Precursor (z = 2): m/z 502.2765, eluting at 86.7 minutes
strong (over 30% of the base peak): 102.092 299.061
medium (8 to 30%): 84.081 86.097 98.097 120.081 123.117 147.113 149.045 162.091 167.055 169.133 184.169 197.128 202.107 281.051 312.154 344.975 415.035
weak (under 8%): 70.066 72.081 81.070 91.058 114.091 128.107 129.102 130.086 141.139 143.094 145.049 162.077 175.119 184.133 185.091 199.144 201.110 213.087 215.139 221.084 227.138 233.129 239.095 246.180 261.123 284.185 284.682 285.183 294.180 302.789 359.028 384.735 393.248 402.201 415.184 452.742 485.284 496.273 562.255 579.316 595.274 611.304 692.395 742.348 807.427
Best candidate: (+26)-VADLADFVK (0.85)
Mods: an acetaldehyde adduct on the N-terminus | Calculated mass: 1002.5386 Da | Precursor error: -0.1 ppm | Share of listed intensity explained: 29% | Backbone bonds with an ion: 7 of 8 | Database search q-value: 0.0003 | From protein: Mitochondrial intermediate peptidase (Mipep, A6H611) | Location: 116-124 | Taxon: Mus musculus | Residues whose order the peaks leave open: V1-A2
Fragment annotation: 169.133 -> a2; 120.081 -> imm F; 197.128 -> b2; 86.097 -> imm L/I; 312.154 -> b3; 98.097 -> a1; 147.113 -> y1; 84.081 -> imm K-NH3; 72.081 -> imm V; 807.427 -> y7; 129.102 -> y1-H2O; 130.086 -> y1-NH3; 415.184 -> internal-DLAD; 393.248 -> y3; 692.395 -> y6; 579.316 -> y5; 246.180 -> y2; 611.304 -> b6; 496.273 -> b5

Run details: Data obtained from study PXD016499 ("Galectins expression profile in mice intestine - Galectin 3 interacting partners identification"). The sample was prepared from Mus musculus. Conditions of this sample: strain: C57BL/6; material: jejunum enterocytes. Digest: trypsin. The spectra were recorded with HCD fragmentation.